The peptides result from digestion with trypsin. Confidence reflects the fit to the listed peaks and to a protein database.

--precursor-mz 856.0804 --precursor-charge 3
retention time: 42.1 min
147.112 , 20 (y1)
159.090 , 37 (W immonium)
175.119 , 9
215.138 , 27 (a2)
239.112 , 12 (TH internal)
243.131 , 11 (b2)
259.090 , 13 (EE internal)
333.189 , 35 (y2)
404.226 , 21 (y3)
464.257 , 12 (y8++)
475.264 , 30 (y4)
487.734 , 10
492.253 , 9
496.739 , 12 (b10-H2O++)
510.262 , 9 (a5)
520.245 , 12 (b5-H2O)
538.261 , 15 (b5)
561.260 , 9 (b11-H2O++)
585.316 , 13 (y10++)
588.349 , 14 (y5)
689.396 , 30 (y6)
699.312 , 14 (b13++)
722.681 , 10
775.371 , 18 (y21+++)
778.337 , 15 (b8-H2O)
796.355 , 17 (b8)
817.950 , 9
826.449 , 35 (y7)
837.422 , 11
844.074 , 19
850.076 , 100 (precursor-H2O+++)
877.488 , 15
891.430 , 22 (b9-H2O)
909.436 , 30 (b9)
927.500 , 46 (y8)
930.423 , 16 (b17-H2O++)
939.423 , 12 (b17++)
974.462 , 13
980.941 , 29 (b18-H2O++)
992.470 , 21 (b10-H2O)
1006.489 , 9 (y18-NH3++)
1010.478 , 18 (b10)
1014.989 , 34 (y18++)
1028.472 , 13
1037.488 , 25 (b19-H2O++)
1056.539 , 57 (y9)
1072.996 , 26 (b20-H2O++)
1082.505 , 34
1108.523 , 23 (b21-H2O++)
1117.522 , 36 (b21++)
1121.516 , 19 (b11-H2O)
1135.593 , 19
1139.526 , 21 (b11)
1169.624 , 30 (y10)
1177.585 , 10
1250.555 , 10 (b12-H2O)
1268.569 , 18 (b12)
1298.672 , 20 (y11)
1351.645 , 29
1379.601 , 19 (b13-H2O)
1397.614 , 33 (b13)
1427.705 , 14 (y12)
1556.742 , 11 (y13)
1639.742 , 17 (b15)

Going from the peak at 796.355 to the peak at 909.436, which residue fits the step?
Observed 113.081, residue mass 113.084, matched to leucine or isoleucine (L/I).

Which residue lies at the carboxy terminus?
Lysine, K.

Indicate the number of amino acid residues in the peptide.
23 residues long.

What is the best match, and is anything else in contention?
ELGTHGSNLTEEELETHTIAAWK
Confidence in the match: fairly confident, 90%